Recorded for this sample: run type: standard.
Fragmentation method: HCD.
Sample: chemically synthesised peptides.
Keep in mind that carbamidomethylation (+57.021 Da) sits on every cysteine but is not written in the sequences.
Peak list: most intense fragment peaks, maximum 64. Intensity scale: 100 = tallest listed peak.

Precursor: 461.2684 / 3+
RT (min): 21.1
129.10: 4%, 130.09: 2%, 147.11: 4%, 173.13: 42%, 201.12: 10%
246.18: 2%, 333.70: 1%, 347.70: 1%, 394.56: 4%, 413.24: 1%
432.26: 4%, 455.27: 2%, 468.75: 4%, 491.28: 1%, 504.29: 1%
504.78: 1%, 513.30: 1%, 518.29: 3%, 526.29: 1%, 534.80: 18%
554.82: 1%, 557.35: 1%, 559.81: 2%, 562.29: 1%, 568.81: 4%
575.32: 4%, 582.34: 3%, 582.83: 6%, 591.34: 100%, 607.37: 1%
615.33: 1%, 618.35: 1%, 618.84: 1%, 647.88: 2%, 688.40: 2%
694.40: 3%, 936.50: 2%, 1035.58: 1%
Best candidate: SILSRHLNSQVK (prob. 99%)
PTMs: none; Formula: C59H104N20O18; Precursor mass error: -0.3 ppm; Neutral mass: 1380.783 Da
Peak labels:
mz,ion
129.10,y1-H2O
130.09,y1-NH3
147.11,y1
173.13,a2
201.12,b2
246.18,y2
347.70,b6(2+)
394.56,y10(3+)
413.24,y7(2+)
432.26,y11(3+)
455.27,p-H2O(3+)
491.28,y8(2+)
504.78,b9(2+)
526.29,y9-NH3(2+)
534.80,y9(2+)
557.35,b5
559.81,b10-H2O(2+)
568.81,b10(2+)
575.32,y5
582.34,y10-H2O(2+)
582.83,y10-NH3(2+)
591.34,y10(2+)
618.35,b11(2+)
647.88,y11(2+)
688.40,y6
694.40,b6